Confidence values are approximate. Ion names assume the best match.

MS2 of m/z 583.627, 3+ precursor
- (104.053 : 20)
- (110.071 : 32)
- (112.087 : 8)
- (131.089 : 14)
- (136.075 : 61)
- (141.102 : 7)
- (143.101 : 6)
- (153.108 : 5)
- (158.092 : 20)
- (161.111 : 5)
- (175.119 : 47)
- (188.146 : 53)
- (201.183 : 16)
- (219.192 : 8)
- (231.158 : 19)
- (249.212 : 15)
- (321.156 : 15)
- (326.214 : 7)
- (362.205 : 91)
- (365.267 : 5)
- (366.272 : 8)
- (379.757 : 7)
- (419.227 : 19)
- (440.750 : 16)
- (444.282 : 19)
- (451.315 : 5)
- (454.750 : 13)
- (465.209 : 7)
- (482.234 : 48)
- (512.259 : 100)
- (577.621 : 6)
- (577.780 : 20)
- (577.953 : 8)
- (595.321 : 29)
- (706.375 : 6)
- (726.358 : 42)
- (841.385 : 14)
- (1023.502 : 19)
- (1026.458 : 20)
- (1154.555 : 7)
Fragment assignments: 175.119 -> y1 +R, 482.234 -> y4 +GSY, 595.321 -> y5 +I, 726.358 -> y6 +M, 841.385 -> y7 +D, 1026.458 -> y9 +NA, 231.158 -> b1²⁺ +[+304.2054]-R, 362.205 -> b3²⁺ +FD, 419.227 -> b4²⁺ +N, 454.750 -> b5²⁺ +A, 1023.502 -> b6 +D, 512.259 -> b6²⁺, 1154.555 -> b7 +M, 577.780 -> b7²⁺, 158.092 -> y1-NH3, 321.156 -> y2-NH3, 465.209 -> y4-NH3, 706.375 -> b3-NH3, 577.621 -> parent-H2O³⁺, 577.953 -> parent-NH3³⁺, 104.053 -> imm M, 112.087 -> imm R-NH3, 136.075 -> imm Y
Call: [+304.2054]-RFDNADMIGSYR
Estimated confidence: 0.99
Molecular formula: C68[13C]7H117N22[15N]O23S
Theoretical neutral mass: 1747.8619 Da
Backbone bonds with an ion: 8 of 11
From protein: Caspase-a (A0A2D0VKA1)
Residues: 368-379
Species: Ctenopharyngodon idella
Residues the ladder does not order: F2-D3, G9-Y11

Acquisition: The proteins underwent trypsin digestion. Note that the instrument was Q Exactive.